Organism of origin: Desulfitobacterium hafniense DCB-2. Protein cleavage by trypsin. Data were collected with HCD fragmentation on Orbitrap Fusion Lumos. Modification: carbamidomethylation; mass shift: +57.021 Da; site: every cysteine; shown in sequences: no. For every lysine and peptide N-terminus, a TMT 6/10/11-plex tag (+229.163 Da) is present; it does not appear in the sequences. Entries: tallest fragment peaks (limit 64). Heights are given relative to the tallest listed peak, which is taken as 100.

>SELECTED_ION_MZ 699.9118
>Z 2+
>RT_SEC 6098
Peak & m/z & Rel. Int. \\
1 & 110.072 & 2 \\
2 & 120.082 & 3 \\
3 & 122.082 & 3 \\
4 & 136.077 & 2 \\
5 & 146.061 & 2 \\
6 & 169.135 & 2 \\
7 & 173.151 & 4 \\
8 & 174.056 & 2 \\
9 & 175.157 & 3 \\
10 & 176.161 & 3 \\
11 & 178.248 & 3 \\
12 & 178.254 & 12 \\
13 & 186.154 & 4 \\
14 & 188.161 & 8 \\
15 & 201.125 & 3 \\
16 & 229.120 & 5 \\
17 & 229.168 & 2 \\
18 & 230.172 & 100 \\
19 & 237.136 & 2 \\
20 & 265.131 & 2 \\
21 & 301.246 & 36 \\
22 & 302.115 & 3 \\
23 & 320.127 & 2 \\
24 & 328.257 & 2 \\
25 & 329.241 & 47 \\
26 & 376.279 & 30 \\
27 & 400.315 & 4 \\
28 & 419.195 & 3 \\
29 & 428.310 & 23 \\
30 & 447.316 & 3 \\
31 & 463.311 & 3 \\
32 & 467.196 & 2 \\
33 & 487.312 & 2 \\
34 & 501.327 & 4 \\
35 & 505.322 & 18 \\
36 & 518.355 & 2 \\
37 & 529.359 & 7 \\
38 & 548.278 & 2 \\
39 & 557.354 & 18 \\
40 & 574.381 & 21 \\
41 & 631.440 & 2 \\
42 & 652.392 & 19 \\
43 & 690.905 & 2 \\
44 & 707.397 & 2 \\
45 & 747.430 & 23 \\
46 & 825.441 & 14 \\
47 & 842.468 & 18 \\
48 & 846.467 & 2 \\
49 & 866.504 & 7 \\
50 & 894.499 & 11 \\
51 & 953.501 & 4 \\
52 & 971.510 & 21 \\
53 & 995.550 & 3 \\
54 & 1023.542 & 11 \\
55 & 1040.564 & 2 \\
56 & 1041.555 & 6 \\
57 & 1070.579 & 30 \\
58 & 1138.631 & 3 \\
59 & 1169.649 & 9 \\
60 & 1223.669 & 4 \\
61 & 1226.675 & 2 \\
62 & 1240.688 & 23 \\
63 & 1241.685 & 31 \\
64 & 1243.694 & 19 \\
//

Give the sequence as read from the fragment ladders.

Neutral precursor mass: 1397.809 Da, from m/z 699.9118 at charge 2+.

y series | from C-terminus | start H2O + H+ (19.018):
y1 376.279: +357.261 = K(+229.16)
y2 505.322: +129.043 = E
y3 652.392: +147.070 = F
y4 842.468: +190.076 = W(+3.99)
y5 971.510: +129.042 = E
y6 1070.579: +99.069 = V
Mass difference, last y ion to MH+: 328.24 = V with the terminal +229.16

The b series goes from the N-terminus, and its starting value is a proton (1.007):
b1 329.241: +328.234 = V with the terminal +229.16
b2 428.310: +99.069 = V
b3 557.354: +129.044 = E
b4 747.430: +190.076 = W(+3.99)
b5 894.499: +147.069 = F
b6 1023.542: +129.043 = E
Beyond the last b ion, up to the whole peptide (MH+, less water): 357.26 = K(+229.16)

VVEW(kyn)FEK, calculated mass 1397.796 Da, is the peptide that was matched.

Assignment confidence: 90%
Ion assignments:
m/z 120.082: immonium F
m/z 201.125: int. VE-CO
m/z 229.120: int. VE
m/z 230.172: intact tag
m/z 301.246: a1
m/z 302.115: int. EW(kyn)-H2O
m/z 320.127: int. EW(kyn)
m/z 329.241: b1
m/z 376.279: y1
m/z 400.315: a2
m/z 419.195: int. VEW(kyn)
m/z 428.310: b2
m/z 467.196: int. EW(kyn)F
m/z 487.312: y2-H2O
m/z 505.322: y2
m/z 529.359: a3
m/z 557.354: b3
m/z 652.392: y3
m/z 690.905: precursor-H2O 2+
m/z 747.430: b4
m/z 825.441: y4-NH3
m/z 842.468: y4
m/z 866.504: a5
m/z 894.499: b5
m/z 953.501: y5-H2O
m/z 971.510: y5
m/z 995.550: a6
m/z 1023.542: b6
m/z 1070.579: y6